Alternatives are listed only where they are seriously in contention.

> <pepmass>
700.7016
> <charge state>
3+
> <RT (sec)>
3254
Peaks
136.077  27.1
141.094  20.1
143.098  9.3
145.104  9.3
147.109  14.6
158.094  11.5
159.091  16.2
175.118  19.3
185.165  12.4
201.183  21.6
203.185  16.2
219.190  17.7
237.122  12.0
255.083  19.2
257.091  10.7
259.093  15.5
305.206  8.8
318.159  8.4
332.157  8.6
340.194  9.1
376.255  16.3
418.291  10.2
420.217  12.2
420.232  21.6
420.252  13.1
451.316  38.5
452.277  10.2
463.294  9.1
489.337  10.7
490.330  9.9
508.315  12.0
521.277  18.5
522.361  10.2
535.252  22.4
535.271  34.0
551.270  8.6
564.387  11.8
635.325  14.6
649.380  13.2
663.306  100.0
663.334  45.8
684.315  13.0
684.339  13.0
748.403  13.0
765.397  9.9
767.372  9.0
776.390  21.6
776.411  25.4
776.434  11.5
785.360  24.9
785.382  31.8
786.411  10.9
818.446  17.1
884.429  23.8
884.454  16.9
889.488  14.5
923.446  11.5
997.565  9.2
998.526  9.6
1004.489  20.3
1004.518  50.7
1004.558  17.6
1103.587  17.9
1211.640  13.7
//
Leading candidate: [iTRAQ8plex]-DDQILN[Deamidated]VLVTYTASSR
Probability: 0.99
PTMs: an iTRAQ 8-plex tag on the N-terminus and deamidation on N6
Monoisotopic mass: 2099.1053 Da
Precursor mass error: -10.6 ppm
Explained intensity: 36%
Cleavages seen: 13 of 15
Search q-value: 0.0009
Order taken from the database: A13-S15
What each peak is:
136.077: imm Y
158.094: y1-17
175.118: y1
332.157: y3-17
420.217: y4
420.232: b1
521.277: y5
535.271: b2
635.325: a3
663.334: b3
684.339: y6
767.372: y7-18
776.411: b4
785.382: y7
884.454: y8
889.488: b5
1004.518: b6
1103.587: b7
1211.640: y11

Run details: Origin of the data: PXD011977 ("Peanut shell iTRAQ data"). Organism: Arachis hypogaea. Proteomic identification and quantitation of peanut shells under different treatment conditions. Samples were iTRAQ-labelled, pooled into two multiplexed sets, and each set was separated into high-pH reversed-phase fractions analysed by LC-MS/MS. Recorded for this sample: run type: fraction series; material: shell; extract: high-pH reversed-phase peptide fraction; itraq channels: mixed treatment conditions. Digestion was done with trypsin. Acquisition was done on TripleTOF 5600.